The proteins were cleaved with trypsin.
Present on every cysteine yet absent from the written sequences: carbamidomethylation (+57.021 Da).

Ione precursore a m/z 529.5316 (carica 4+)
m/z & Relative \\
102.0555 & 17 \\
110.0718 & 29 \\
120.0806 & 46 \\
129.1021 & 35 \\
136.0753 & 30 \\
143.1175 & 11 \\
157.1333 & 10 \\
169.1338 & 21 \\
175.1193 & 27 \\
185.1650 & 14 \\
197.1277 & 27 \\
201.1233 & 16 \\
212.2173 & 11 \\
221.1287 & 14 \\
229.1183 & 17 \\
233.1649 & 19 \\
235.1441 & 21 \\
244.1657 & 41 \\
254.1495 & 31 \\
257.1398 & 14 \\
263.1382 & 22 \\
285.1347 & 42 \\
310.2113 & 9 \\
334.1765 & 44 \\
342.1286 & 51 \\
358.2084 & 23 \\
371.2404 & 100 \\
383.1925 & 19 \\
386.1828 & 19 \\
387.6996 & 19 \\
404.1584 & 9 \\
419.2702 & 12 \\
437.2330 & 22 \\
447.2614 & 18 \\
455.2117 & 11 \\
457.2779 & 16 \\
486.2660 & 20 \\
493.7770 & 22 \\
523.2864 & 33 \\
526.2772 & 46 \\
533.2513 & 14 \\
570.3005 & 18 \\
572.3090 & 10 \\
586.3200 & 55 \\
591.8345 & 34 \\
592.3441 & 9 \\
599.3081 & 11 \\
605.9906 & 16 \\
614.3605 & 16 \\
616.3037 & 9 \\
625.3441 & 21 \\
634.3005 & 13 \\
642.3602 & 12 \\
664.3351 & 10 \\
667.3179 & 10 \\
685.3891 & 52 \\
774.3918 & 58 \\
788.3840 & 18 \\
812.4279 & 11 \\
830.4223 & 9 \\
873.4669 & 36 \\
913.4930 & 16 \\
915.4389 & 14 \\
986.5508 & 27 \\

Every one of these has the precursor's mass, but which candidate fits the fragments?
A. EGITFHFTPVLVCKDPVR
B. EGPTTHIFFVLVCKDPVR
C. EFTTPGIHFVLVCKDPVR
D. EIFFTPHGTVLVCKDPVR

Option A. Matched b and y ion counts: 15 for A, 10 for B, 10 for C and 10 for D.

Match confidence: secure, 99%
Identified fragments:
175.1193	y1 +R
371.2404	y3 +PV
486.2660	y4 +D
614.3605	y5 +K
774.3918	y6 +C
387.6996	y6++
873.4669	y7 +V
437.2330	y7++
986.5508	y8 +L
493.7770	y8++
591.8345	y10++ +PV
642.3602	y11++ +T
523.2864	y13+++ +HF
572.3090	y14+++ +F
605.9906	y15+++ +T
383.1925	b4-H2O
667.3179	b6-H2O
915.4389	b8-H2O
102.0555	a1
310.2113	internal-PVL
386.1828	internal-TFH
404.1584	internal-CKD
533.2513	internal-TFHF
110.0718	Imm-H
120.0806	Imm-F